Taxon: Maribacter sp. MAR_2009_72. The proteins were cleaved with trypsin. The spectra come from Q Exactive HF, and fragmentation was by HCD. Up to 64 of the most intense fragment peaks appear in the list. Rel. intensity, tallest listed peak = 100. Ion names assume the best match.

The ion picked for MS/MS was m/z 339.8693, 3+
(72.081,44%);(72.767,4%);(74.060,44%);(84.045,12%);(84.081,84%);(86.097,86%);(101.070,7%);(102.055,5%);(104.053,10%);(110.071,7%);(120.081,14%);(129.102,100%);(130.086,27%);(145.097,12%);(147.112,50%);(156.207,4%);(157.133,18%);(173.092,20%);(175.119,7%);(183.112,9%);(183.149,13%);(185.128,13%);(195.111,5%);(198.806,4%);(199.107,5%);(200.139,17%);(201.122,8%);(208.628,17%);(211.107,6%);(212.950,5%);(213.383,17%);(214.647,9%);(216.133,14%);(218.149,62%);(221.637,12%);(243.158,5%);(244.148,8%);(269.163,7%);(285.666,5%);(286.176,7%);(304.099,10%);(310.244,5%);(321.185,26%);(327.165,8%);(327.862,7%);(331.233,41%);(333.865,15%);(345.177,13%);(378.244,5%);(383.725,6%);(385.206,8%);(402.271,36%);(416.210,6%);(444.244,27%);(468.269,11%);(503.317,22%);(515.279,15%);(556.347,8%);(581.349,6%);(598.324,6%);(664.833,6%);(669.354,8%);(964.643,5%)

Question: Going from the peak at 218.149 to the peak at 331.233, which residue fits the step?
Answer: It works out to 113.084, which fits leucine or isoleucine (L/I) (residue mass 113.084).

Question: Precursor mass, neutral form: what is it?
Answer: A neutral mass of 1016.586 Da follows from (m/z − 1.00728) × 3.

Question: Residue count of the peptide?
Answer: 10 residues in total.

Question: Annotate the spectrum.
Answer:
mz,ion
72.081,V immonium
74.060,y1++
84.045,E-H2O immonium
84.081,K-NH3 immonium
86.097,L/I immonium
102.055,E immonium
129.102,y1-H2O+
130.086,y1-NH3+
147.112,y1+
157.133,internal AI-CO
173.092,b3++
185.128,internal AI
199.107,b2-NH3+
200.139,y2-H2O+
201.122,y2-NH3+
216.133,b2+
218.149,y2+
243.158,y5-H2O++
286.176,internal TAI
327.165,b3-H2O+
331.233,y3+
333.865,p-H2O+++
345.177,b3+
402.271,y4+
444.244,b4+
503.317,y5+
515.279,b5+
556.347,y6-H2O+
598.324,b6-H2O+
669.354,b7-H2O+

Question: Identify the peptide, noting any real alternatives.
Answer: SKEVATAIAK 0.99

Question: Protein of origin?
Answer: Small ribosomal subunit protein uS5 (rpsE, A0A1H4NCK1, Maribacter dokdonensis), residues 60 to 69; it is shared, with other genes numbering 1.